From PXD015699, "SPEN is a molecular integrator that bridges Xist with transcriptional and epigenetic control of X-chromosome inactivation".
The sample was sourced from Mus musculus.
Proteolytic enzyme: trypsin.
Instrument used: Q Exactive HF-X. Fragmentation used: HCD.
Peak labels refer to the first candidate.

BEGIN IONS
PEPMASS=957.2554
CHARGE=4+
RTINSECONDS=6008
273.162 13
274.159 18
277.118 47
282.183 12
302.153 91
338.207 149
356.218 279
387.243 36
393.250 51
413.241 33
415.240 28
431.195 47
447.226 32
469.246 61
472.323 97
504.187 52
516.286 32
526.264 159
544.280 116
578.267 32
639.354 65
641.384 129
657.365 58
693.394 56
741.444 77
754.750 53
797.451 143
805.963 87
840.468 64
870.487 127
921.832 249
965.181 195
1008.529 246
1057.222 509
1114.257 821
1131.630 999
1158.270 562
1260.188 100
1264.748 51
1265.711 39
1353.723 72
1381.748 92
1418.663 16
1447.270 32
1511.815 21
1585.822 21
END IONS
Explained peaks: 472.323 -> y4; 641.384 -> y12++; 741.444 -> y14++; 805.963 -> y15++; 870.487 -> y16++; 693.394 -> y19+++; 1131.630 -> y21++; 754.750 -> y21+++; 797.451 -> y22+++; 1260.188 -> y23++; 840.468 -> y23+++; 1381.748 -> y25++; 1447.270 -> y26++; 965.181 -> y26+++; 1057.222 -> y28+++; 356.218 -> b3; 544.280 -> b5; 657.365 -> b6; 1264.748 -> y12-NH3; 338.207 -> b3-H2O; 469.246 -> b4-H2O; 526.264 -> b5-H2O; 639.354 -> b6-H2O; 1418.663 -> b12-H2O; 516.286 -> a5; 277.118 -> internal-FE; 282.183 -> internal-PIA; 302.153 -> internal-LMG; 413.241 -> internal-DILA; 415.240 -> internal-LLMG; 447.226 -> internal-GIFE
Best candidate: ELLMGIFEMGWEKPSPIQEESIPIALSGRDILAR
Certainty: fairly high
Modified residues: none
Explained intensity: 64%
Bond coverage: 14 of 33
Protein match: Probable ATP-dependent RNA helicase DDX6 (Ddx6, P54823)
Species: Mus musculus
Precursor neutral mass: 3824.992 Da
Residues whose order the peaks leave open: E1-L3, M4-G5, F7-E8, G10-W11, P14-S15, P16-Q18, S21-I22, P23-D30, I31-R34